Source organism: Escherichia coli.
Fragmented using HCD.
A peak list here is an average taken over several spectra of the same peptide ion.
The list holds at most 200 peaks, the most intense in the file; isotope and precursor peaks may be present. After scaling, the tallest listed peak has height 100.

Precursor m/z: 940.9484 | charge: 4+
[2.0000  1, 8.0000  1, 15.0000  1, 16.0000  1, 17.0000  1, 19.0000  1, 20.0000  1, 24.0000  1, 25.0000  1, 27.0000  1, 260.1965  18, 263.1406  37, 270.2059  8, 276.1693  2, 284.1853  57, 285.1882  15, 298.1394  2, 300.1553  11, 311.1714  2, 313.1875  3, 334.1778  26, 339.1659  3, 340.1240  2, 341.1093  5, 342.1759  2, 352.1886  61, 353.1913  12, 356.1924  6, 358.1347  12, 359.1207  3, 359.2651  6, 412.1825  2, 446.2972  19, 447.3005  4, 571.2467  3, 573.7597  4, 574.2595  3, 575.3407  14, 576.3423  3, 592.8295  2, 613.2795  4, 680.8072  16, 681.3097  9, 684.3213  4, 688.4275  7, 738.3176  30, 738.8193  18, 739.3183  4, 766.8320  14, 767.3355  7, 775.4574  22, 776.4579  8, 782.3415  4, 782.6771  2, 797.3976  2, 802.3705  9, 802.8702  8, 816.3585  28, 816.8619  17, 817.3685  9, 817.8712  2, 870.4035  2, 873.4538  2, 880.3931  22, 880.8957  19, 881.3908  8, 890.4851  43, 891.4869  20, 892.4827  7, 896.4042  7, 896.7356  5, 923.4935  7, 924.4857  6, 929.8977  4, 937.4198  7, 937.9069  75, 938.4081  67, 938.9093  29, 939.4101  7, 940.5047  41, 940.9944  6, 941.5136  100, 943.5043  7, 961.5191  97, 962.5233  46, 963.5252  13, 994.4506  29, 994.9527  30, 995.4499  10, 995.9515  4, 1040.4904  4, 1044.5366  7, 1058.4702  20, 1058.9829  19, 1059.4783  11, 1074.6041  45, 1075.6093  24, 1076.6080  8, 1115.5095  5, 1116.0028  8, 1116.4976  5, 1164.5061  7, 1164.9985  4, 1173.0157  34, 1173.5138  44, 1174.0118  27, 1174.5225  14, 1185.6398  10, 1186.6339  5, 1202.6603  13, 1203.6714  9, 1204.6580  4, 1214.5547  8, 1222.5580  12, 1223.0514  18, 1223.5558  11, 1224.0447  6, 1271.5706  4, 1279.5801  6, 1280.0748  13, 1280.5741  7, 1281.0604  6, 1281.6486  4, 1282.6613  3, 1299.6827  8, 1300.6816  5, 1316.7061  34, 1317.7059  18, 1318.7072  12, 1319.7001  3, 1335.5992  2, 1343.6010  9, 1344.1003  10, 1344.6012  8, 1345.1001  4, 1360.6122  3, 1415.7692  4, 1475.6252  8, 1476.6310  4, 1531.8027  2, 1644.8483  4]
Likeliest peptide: MFNRPNRN[+0.9840]DVDDGVQDIQNDVN[+0.9840]QLADSLESVLK
Confidence in the match: 0.25
Could also be: MFN[+0.9840]RPNRNDVDDGVQDIQNDVN[+0.9840]QLADSLESVLK, 0.25; MFNRPN[+0.9840]RNDVDDGVQDIQNDVN[+0.9840]QLADSLESVLK, 0.25; MFNRPNRN[+0.9840]DVDDGVQDIQN[+0.9840]DVNQLADSLESVLK, 0.10
Peak assignments under the best match: y2 = 260.1965, y3 = 359.2651, y4 = 446.2972, y5 = 575.3407, y6 = 688.4275, y7 = 775.4574, y8 = 890.4851, y9 = 961.5191, y10 = 1074.6041, y11 = 1202.6603, y14 = 1531.8027, b9++ = 573.7597, b11 = 1360.6122, b11++ = 680.8072, b12 = 1475.6252, b12++ = 738.3176, b13++ = 766.8320, b14++ = 816.3585, b15++ = 880.3931, b16++ = 937.9069, b17++ = 994.4506, b18++ = 1058.4702, b19++ = 1115.5095, b20++ = 1173.0157, b20+++ = 782.3415, b21++ = 1222.5580, b22++ = 1280.0748, b23+++ = 896.4042, y8-NH3 = 873.4538, y9-H2O = 943.5043, y11-NH3 = 1185.6398, y11-H2O++ = 592.8295, y12-H2O = 1299.6827, b20-NH3++ = 1164.5061, internal-LAD = 300.1553, internal-QLA = 313.1875, internal-IQN = 356.1924, internal-QND = 358.1347, y4 13C = 447.3005, b9++ 13C = 574.2595, y5 13C = 576.3423, b11++ 13C = 681.3097, b12++ 13C = 738.8193, b12++ 13C2 = 739.3183, b13++ 13C = 767.3355, y7 13C = 776.4579, b20+++ 13C = 782.6771, b14++ 13C = 816.8619, b14++ 13C2 = 817.3685, b14++ 13C3 = 817.8712, b15++ 13C = 880.8957, b15++ 13C2 = 881.3908, y8 13C = 891.4869, y8 13C2 = 892.4827, b23+++ 13C = 896.7356, b16++ 13C = 938.4081, b16++ 13C2 = 938.9093, b16++ 13C3 = 939.4101, y9 13C = 962.5233, y9 13C2 = 963.5252, b17++ 13C = 994.9527, b17++ 13C2 = 995.4499, b17++ 13C3 = 995.9515, b18++ 13C = 1058.9829, b18++ 13C2 = 1059.4783, y10 13C = 1075.6093, y10 13C2 = 1076.6080, b19++ 13C = 1116.0028, b19++ 13C2 = 1116.4976, b20-NH3++ 13C = 1164.9985, b20++ 13C = 1173.5138, b20++ 13C2 = 1174.0118, b20++ 13C3 = 1174.5225, y11-NH3 13C = 1186.6339, y11 13C = 1203.6714, y11 13C2 = 1204.6580, b21++ 13C = 1223.0514, b21++ 13C2 = 1223.5558, b21++ 13C3 = 1224.0447, b22++ 13C = 1280.5741, b22++ 13C2 = 1281.0604, y12-H2O 13C = 1300.6816, b12 13C = 1476.6310